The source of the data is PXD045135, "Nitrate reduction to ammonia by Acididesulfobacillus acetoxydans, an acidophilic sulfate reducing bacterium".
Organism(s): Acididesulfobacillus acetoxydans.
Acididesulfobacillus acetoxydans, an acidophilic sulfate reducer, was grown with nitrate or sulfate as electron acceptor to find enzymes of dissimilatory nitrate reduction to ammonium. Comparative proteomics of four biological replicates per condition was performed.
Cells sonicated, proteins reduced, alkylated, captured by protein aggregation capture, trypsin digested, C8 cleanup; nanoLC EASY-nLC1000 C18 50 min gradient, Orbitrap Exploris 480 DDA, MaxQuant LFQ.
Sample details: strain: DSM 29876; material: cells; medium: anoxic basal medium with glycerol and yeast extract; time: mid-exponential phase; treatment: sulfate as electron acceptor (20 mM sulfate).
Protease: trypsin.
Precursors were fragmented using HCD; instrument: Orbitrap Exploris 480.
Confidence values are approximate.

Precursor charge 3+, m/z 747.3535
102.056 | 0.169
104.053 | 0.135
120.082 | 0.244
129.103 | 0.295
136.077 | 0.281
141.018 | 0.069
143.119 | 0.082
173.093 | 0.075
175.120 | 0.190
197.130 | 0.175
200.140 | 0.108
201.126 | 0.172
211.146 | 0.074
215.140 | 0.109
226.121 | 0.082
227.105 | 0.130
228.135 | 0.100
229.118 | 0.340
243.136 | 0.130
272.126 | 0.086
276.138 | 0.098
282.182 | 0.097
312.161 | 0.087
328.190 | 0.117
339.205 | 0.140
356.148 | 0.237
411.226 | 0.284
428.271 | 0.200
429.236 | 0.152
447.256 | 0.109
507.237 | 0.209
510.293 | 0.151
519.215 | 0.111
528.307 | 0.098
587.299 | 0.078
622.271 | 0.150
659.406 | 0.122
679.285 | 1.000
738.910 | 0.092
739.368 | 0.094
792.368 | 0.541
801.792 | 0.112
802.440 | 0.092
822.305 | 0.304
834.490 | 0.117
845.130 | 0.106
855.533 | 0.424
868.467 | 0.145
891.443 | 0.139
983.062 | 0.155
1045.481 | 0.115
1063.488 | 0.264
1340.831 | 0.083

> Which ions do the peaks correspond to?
[(175.120, "y1"), (507.237, "y4"), (622.271, "y5"), (679.285, "y6"), (792.368, "y7"), (891.443, "y8"), (1063.488, "y10"), (229.118, "b2"), (328.190, "b3"), (429.236, "b4"), (528.307, "b5"), (1045.481, "y10-H2O"), (411.226, "b4-H2O"), (510.293, "b5-H2O"), (201.126, "a2"), (197.130, "internal VP"), (227.105, "internal PE"), (272.126, "internal GDV"), (356.148, "internal PEE"), (519.215, "internal PEEY"), (102.056, "imm. E"), (104.053, "imm. M"), (136.077, "imm. Y")]

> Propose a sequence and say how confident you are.
VEVTVPEEYMGDVIGDMNSR
Confidence in the match: 0.99